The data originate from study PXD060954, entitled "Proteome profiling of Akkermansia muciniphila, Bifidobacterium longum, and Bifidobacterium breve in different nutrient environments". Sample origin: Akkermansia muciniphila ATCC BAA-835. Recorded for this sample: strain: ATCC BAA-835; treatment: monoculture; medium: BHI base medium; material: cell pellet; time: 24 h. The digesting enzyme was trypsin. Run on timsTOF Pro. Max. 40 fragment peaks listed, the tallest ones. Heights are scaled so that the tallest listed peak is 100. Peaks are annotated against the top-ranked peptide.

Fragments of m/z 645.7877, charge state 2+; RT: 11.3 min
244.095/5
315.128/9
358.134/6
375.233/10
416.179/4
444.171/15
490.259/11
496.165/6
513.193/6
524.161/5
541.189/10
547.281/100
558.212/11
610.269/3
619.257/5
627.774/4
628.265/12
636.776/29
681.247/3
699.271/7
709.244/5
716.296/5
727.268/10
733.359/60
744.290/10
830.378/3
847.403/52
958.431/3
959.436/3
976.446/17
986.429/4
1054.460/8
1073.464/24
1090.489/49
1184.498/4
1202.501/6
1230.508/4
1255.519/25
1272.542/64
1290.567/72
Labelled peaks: 547.281 is y5; 1290.567 is parent; 733.359 is y6; 847.403 is y7; 1090.489 is y9; 636.776 is parent-18^2; 1073.464 is y9-17; 976.446 is y8; 444.171 is b4; 490.259 is y4; 558.212 is b5; 744.290 is b6; 541.189 is b5-17; 375.233 is y3; 727.268 is b6-17; 315.128 is b3; 1202.501 is y10-17; 358.134 is int NEN; 716.296 is a6; 416.179 is a4; 610.269 is y10^2; 959.436 is y8-18 M+1; 830.378 is y7-17; 958.431 is y8-18
Ranked matches:
1. AENENWGDTVR, near certain
Modifications: none | Monoisotopic mass: 1289.5636 Da | Mass error: -2.2 ppm | Intensity explained: 76% | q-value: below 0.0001 | Source protein: Rhomboid family protein (Amuc_0787, B2UQ86) | Protein's organism: Akkermansia muciniphila | Stretches of unproven order: T9-R11